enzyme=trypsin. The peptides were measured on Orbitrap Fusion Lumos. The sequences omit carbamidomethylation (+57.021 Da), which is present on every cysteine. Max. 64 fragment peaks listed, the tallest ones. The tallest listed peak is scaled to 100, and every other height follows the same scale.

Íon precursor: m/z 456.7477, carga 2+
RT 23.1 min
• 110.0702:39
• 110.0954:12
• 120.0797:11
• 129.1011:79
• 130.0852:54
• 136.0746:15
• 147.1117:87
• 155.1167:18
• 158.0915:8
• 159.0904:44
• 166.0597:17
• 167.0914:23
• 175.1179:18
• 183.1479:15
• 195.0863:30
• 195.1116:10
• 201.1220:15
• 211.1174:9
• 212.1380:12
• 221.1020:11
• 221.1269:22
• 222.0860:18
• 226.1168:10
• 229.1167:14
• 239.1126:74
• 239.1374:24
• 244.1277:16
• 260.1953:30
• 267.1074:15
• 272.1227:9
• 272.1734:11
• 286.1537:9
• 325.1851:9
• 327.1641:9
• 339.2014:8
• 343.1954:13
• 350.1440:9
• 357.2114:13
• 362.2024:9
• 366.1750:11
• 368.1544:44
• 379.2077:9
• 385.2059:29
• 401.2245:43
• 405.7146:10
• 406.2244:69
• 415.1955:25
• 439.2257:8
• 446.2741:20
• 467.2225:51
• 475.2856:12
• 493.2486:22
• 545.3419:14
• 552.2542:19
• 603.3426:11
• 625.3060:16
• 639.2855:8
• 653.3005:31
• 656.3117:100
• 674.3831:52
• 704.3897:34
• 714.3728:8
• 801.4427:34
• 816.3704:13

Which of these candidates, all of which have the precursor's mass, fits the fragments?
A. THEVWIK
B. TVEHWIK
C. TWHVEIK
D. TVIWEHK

A (THEVWIK). In terms of matched b and y ions, the counts are 10 for A, 7 for B, 4 for C and 3 for D.

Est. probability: 99%
Marked peaks:
147.1117 y1
129.1011 y1-18
239.1126 b2
406.2244 y6^2
130.0852 y1-17
674.3831 y5
467.2225 b4
159.0904 W immonium
368.1544 b3
110.0702 H immonium
653.3005 b5
260.1953 y2
415.1955 internal-EVW
446.2741 y3
552.2542 internal-HEVW
625.3060 a5
201.1220 internal-EV-28
267.1074 internal-HE
545.3419 y4
229.1167 internal-EV
366.1750 internal-HEV
221.1020 b2-18
350.1440 b3-18
286.1537 internal-VW
211.1174 a2
439.2257 a4